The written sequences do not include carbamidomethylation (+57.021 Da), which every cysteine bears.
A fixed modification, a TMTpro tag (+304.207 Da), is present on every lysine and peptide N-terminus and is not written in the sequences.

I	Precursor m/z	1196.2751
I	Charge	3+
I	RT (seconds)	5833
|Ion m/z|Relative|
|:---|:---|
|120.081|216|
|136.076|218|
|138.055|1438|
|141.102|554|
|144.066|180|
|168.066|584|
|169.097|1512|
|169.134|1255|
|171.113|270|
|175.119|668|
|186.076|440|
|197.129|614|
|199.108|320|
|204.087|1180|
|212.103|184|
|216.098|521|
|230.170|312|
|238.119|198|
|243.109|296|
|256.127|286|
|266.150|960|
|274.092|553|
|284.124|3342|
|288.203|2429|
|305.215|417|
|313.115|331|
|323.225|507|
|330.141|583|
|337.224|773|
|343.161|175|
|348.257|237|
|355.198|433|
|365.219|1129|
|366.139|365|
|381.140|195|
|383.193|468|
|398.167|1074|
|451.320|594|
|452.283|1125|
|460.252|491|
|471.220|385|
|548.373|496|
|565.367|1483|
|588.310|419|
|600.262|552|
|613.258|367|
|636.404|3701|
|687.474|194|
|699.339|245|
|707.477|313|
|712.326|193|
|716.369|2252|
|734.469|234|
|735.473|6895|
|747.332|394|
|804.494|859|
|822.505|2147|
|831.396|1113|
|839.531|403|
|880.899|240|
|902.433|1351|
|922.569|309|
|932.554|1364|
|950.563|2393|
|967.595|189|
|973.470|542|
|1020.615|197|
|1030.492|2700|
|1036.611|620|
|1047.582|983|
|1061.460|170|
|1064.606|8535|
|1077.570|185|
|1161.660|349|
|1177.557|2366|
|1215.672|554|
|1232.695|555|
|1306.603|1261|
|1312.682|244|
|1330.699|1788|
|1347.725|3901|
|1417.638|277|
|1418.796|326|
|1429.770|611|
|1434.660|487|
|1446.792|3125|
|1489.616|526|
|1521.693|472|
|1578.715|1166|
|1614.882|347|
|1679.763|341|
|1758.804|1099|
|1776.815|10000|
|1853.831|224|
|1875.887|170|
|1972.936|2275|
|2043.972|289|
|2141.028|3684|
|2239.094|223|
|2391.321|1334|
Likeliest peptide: FLAVSQNPADVPAPVPTGSQEFGAADQQGDLR
Match probability: 99%
Calculated monoisotopic mass: 3585.8024 Da
Error: +0.3 ppm
Share of listed intensity explained: 87%
Protein's organism: Rattus norvegicus
Measured neutral mass: 3585.803 Da
Stretches of unproven order: G29-D30
Labelled peaks: 120.081 = imm F | 141.102 = PA-CO internal | 169.097 = PA internal | 169.134 = VP-CO internal | 171.113 = AV internal | 175.119 = y1 | 197.129 = VP internal | 199.108 = PT internal | 212.103 = NP internal | 216.098 = SQ internal | 238.119 = PTG-H2O internal | 243.109 = QN internal | 256.127 = PTG internal | 266.150 = PAP internal | 284.124 = PAD internal | 288.203 = y2 | 305.215 = whole tag | 330.141 = SQN internal | 343.161 = PTGS internal | 355.198 = VPTG internal | 365.219 = VPAP internal | 383.193 = PADV internal | 398.167 = NPAD internal | 452.283 = b1 | 460.252 = y4 | 471.220 = PTGSQ internal | 565.367 = b2 | 588.310 = y5 | 600.262 = PTGSQE internal | 636.404 = b3 | 699.339 = y6-NH3 | 707.477 = a4 | 716.369 = y6 | 735.473 = b4 | 804.494 = b5-H2O | 822.505 = b5 | 831.396 = y7 | 902.433 = y8 | 922.569 = a6 | 932.554 = b6-H2O | 950.563 = b6 | 973.470 = y9 | 1030.492 = y10 | 1036.611 = a7 | 1047.582 = b7-NH3 | 1064.606 = b7 | 1161.660 = b8 | 1177.557 = y11 | 1215.672 = b9-NH3 | 1232.695 = b9 | 1306.603 = y12 | 1330.699 = b10-NH3 | 1347.725 = b10 | 1417.638 = y13-NH3 | 1418.796 = a11 | 1429.770 = b11-NH3 | 1434.660 = y13 | 1446.792 = b11 | 1521.693 = y14 | 1578.715 = y15 | 1614.882 = b13 | 1679.763 = y16 | 1758.804 = y17-H2O | 1776.815 = y17 | 1875.887 = y18 | 1972.936 = y19 | 2043.972 = y20 | 2141.028 = y21

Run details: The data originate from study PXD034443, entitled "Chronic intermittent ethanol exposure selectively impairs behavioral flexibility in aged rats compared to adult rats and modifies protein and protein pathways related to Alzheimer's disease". Origin (species): Rattus norvegicus. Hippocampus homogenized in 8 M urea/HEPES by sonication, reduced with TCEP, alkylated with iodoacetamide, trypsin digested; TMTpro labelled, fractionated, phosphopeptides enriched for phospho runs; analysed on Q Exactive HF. Experimental condition: material: hippocampus; time: young adult (8 weeks old at start); tmt mix: ethanol gavage and water gavage rats; fraction: 2. Proteins were cut into peptides with trypsin. Instrument for these spectra: Q Exactive HF.